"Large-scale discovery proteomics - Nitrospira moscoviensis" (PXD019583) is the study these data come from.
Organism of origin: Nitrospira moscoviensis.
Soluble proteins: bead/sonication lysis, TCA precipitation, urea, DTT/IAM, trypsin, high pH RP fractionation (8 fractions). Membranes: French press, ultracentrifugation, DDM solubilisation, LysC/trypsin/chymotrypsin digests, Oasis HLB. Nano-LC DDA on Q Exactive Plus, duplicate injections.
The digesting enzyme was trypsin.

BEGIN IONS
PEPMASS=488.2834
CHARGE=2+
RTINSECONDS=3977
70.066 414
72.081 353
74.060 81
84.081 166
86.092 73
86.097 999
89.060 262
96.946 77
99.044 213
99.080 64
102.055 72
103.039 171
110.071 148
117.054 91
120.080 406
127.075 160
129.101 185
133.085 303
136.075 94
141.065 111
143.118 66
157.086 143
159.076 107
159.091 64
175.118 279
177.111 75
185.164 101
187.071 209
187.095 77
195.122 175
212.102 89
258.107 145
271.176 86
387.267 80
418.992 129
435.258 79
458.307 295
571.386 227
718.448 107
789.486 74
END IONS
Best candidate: ADAFLAVLR
Chance of being right: 99%
Also possible: none close
Modified residues: none
Elemental formula: C45H74N12O12
Monoisotopic mass: 974.5549 Da
Precursor error: -2.7 ppm
Cleavages seen: 6 of 8
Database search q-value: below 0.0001
Measured neutral mass: 974.552 Da
Order not shown by the fragments: A1-D2, V7-L8
Ions assigned:
- imm. L/I, 86.097
- imm. F, 120.080
- imm. V, 72.081
- y4, 458.307
- y1, 175.118
- y5, 571.386
- b2, 187.071
- b3, 258.107
- y6, 718.448
- a2, 159.076
- y2-NH3, 271.176
- y3, 387.267
- y7, 789.486